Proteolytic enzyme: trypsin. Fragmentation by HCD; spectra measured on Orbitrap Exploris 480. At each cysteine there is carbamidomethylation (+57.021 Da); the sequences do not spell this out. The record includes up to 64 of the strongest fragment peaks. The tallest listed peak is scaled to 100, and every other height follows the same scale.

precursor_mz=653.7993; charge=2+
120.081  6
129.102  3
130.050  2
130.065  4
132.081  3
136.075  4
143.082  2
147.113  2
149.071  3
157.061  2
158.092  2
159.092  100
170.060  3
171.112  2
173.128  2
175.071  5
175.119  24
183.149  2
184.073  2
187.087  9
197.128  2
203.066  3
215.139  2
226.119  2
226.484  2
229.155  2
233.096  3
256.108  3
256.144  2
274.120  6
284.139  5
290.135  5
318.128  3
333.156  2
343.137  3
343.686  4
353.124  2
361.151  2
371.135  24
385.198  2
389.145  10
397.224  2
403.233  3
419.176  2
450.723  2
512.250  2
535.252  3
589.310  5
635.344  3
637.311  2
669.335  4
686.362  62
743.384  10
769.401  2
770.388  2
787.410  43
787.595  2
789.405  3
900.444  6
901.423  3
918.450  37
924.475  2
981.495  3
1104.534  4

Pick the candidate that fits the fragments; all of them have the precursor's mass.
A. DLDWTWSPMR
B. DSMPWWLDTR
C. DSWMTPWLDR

DSWMTPWLDR (C).

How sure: 99%
Fragment annotation: 159.092 is W immonium | 686.362 is y5 | 787.410 is y6 | 918.450 is y7 | 371.135 is b3-H2O | 175.119 is y1 | 389.145 is b3 | 900.444 is y7-H2O | 274.120 is SW internal | 589.310 is y4 | 175.071 is a2 | 284.139 is PW internal | 1104.534 is y8 | 669.335 is y5-NH3 | 343.686 is y5 2+ | 233.096 is MT internal | 203.066 is b2 | 403.233 is y3 | 256.108 is SW-H2O internal | 901.423 is y7-NH3 | 318.128 is WM internal | 769.401 is y6-H2O | 770.388 is y6-NH3 | 397.224 is PWL internal | 361.151 is a3 | 158.092 is y1-NH3 | 419.176 is WMT internal | 512.250 is PWLD internal | 256.144 is PW-CO internal | 450.723 is y7-H2O 2+